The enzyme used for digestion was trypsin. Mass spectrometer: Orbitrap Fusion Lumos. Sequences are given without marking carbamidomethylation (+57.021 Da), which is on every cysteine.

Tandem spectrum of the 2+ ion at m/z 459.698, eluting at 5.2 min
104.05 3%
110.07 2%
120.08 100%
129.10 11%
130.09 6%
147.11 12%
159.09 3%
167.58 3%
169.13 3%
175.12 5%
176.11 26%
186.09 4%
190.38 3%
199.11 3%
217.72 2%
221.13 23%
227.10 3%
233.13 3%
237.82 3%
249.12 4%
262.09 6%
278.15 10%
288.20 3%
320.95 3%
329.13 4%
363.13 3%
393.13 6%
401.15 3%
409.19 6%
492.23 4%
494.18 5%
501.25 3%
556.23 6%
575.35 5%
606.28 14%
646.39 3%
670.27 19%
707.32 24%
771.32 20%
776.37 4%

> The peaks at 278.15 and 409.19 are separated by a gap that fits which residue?
The observed gap, 131.04, agrees with the residue mass of methionine (M), 131.04.

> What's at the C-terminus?
Lysine, i.e. K.

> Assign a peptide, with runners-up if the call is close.
FTNM(ox)MMK, probability 0.95

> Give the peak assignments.
- 120.08: F immonium
- 707.32: y6-CH4SO
- 221.13: a2
- 771.32: y6
- 670.27: y5
- 606.28: y5-CH4SO
- 147.11: y1
- 129.10: y1-H2O
- 278.15: y2
- 262.09: internal NM(ox)
- 556.23: y4
- 409.19: y3
- 130.09: y1-NH3
- 393.13: internal NM(ox)M
- 249.12: b2
- 492.23: y4-CH4SO
- 104.05: M immonium

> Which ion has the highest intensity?
At m/z 120.08: F immonium, corresponding to the immonium ion of phenylalanine.

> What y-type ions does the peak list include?
y1, y2, y3, y4, y5 and y6.

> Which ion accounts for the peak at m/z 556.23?
The ion y4 accounts for m/z 556.23: the last 4 residues (MMMK), charge 1+.

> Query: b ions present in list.
b2.